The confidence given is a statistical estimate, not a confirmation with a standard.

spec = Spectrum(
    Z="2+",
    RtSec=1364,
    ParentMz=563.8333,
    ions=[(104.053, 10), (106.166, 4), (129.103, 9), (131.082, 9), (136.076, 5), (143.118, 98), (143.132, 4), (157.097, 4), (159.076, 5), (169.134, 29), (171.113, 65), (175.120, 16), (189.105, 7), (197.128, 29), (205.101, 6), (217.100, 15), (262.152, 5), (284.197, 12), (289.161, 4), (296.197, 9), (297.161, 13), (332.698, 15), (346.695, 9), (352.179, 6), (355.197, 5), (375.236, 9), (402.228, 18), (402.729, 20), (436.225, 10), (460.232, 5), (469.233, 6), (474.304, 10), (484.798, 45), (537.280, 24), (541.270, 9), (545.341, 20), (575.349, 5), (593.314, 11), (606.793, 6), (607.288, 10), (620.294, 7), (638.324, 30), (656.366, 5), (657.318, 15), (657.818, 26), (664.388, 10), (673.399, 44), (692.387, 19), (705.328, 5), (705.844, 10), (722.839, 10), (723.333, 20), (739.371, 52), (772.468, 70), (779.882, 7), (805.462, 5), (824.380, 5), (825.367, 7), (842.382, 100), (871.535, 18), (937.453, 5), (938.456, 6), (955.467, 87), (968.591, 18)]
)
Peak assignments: 175.12 = y1, 262.15 = y2, 375.24 = y3, 474.30 = y4, 545.34 = y5, 673.40 = y6, 772.47 = y7, 871.54 = y8, 968.59 = y9, 484.80 = y9++, 159.08 = b2, 355.20 = b4, 131.08 = a2, 284.20 = int(AVI), 296.20 = int(PVV)
Best candidate: SAPVVQAVISR (firm, 99%)
Formula: C49H87N15O15; Calculated monoisotopic mass: 1125.6506 Da; Precursor error: +1.3 ppm; Intensity explained: 25%; Organism: Akkermansia muciniphila; Neutral mass: 1125.652 Da; Residues whose order the peaks leave open: S1-A2

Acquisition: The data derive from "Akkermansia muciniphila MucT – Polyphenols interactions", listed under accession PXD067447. The sample comes from Akkermansia muciniphila ATCC BAA-835. Sample conditions: strain: MucT (ATCC BAA-835); material: cells; medium: basal medium; treatment: vehicle control; time: 21 h. The protease used was trypsin. Measured on Orbitrap Exploris 480 (HCD).